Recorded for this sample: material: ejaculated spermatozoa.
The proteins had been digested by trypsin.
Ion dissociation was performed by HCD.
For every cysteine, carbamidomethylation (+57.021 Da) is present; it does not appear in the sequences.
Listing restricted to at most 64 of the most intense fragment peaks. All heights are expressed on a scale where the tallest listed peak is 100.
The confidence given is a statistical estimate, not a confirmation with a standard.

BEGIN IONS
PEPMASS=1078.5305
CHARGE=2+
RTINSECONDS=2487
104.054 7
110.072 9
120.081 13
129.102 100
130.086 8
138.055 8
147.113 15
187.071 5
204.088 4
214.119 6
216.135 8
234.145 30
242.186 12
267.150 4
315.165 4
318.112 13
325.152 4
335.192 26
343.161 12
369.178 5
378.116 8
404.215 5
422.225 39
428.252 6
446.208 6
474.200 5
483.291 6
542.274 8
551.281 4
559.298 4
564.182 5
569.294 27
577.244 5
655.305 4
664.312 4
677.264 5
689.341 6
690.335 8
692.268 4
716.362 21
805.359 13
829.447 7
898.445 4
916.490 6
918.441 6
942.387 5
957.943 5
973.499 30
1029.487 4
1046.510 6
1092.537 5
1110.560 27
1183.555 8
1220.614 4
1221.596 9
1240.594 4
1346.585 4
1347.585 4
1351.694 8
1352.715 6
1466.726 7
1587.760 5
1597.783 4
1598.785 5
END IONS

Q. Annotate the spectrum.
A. 147.11 (y1) | 234.15 (y2) | 335.19 (y3) | 422.23 (y4) | 569.29 (y5) | 716.36 (y6) | 829.45 (y7) | 916.49 (y8) | 973.50 (y9) | 1110.56 (y10) | 1351.69 (y12) | 1466.73 (y13) | 1597.78 (y14) | 957.94 (y17++) | 242.19 (b2) | 428.25 (b4) | 559.30 (b5) | 690.34 (b6) | 805.36 (b7) | 918.44 (b8) | 1046.51 (b9) | 1183.56 (b10) | 1240.59 (b11) | 664.31 (b12++) | 1587.76 (b14) | 129.10 (y1-H2O) | 130.09 (y1-NH3) | 216.14 (y2-H2O) | 404.22 (y4-H2O) | 551.28 (y5-H2O) | 1092.54 (y10-H2O) | 1220.61 (y11-H2O) | 1221.60 (y11-NH3) | 542.27 (b5-NH3) | 1029.49 (b9-NH3) | 655.31 (b12-H2O++) | 187.07 (internal-GE) | 315.17 (internal-KGE) | 318.11 (internal-GEM) | 378.12 (internal-MMD) | 446.21 (internal-KGEM) | 104.05 (Imm-M) | 110.07 (Imm-H) | 120.08 (Imm-F) | 1598.79 (y14 M+1)

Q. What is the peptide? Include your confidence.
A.
1. LKGEMMDLQHGSLFFSTSK: 99%

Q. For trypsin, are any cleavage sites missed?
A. The enzyme failed to cut after K2, giving a count of 1.

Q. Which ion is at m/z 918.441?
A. The peak at m/z 918.441 belongs to b8, i.e. the first 8 residues (LKGEMMDL), charge 1+.